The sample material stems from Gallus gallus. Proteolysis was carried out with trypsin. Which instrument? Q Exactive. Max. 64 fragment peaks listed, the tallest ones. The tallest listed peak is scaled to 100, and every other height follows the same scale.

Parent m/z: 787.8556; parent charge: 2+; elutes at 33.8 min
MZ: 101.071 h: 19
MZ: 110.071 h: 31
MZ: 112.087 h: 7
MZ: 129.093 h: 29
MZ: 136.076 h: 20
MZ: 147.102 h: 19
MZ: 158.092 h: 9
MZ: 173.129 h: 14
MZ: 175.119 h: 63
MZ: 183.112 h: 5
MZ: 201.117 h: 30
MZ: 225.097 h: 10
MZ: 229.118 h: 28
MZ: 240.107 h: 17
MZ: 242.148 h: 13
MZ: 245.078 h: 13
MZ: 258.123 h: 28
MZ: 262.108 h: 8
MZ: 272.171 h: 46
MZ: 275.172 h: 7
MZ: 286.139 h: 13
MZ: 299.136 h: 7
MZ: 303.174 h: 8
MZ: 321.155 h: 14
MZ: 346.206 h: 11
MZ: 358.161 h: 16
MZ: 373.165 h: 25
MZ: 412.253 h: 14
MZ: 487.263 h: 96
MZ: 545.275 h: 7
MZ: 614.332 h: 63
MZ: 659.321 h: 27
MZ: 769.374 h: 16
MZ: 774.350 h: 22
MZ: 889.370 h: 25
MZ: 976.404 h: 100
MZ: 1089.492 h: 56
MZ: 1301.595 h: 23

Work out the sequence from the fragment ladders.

The uncharged mass of the precursor at m/z 787.8556 (2+) is 1573.697 Da.

For the y series, read from the C-terminus and start from water plus a proton (19.018):
y1 175.119: +156.101 = R
y2 303.174: +128.055 = Q
y4 545.275: +242.101 = a gap, perhaps N + Q
y5 659.321: +114.046 = N
y6 774.350: +115.029 = D
y7 889.370: +115.020 = D
y8 976.404: +87.034 = S
y9 1089.492: +113.088 = L/I
What remains between the final y ion and the whole peptide (MH+)? 485.21 = an open gap

From the N-terminus, the b series, with one proton (1.007) as its origin:
b2 229.118: +228.111 = a gap, perhaps D + L/I, or E + V, or M + P
b3 358.161: +129.043 = E

b 358.161 plus y 1089.492 differs from the neutral mass plus two protons by 128.06 = Q

Sequence with mass gaps: [228.111 Da]EQLSDDN[242.101 Da]QR. L = Leu or Ile.

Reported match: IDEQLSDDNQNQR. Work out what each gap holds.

Gap 228.111 -> ID (228.111)
Gap 242.101 -> QN (242.102)
The whole peptide comes to 1573.697 Da, against 1573.697 measured.

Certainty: very strong, 99%
Peak annotations:
101.071 imm Q
112.087 imm R-NH3
158.092 y1-NH3
175.119 y1
229.118 b2
303.174 y2
358.161 b3
545.275 y4
659.321 y5
774.350 y6
889.370 y7
976.404 y8
1089.492 y9